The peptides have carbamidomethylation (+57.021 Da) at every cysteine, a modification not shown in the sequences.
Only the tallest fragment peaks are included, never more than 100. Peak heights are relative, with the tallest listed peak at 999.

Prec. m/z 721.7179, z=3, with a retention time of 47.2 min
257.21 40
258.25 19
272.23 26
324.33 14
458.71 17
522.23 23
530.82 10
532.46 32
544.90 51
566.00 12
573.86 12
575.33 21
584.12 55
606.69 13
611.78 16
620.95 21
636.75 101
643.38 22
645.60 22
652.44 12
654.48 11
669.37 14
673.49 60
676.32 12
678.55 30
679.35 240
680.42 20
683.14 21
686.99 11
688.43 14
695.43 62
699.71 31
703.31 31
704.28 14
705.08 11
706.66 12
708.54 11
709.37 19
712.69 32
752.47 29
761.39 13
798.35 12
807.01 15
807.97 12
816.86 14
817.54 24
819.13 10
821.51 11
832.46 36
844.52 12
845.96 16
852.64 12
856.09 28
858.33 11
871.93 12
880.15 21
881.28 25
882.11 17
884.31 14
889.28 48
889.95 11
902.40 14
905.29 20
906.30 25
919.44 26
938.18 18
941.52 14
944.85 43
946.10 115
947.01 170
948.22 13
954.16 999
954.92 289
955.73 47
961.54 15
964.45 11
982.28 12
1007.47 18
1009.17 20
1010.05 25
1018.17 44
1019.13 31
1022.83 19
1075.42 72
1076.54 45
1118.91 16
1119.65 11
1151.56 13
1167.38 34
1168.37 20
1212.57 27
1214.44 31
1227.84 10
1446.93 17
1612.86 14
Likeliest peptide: KKPVVSAQLHGGGDQEAWQK
P(correct): 99%
Lower-ranked matches: n/a
Modified residues: none; Molecular formula: C95H151N29O29; Calculated monoisotopic mass: 2162.1232 Da; Precursor error: +4.0 ppm; Intensity explained: 36%; Organism: Canis lupus; Precursor neutral mass: 2162.132 Da
Interpreted peaks: 954.16 -> y18++, 636.75 -> y18+++, 1075.42 -> y10, 1076.54 -> y10 isotope, 1018.17 -> y19++, 257.21 -> b2, 856.09 -> y16++, 1212.57 -> y11, 643.38 -> y5-H2O, 905.29 -> y17++

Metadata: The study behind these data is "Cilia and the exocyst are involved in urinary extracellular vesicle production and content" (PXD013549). Sample: Canis lupus familiaris. Sample conditions: strain: MDCK; material: extracellular vesicles from conditioned medium; medium: MEM with 5% exosome-depleted FBS; extract: ultracentrifugation pellet, tryptic digest. The proteins underwent trypsin digestion. The instrument was LTQ Orbitrap Elite. Fragment masses are of low resolution, good to about 0.5 m/z.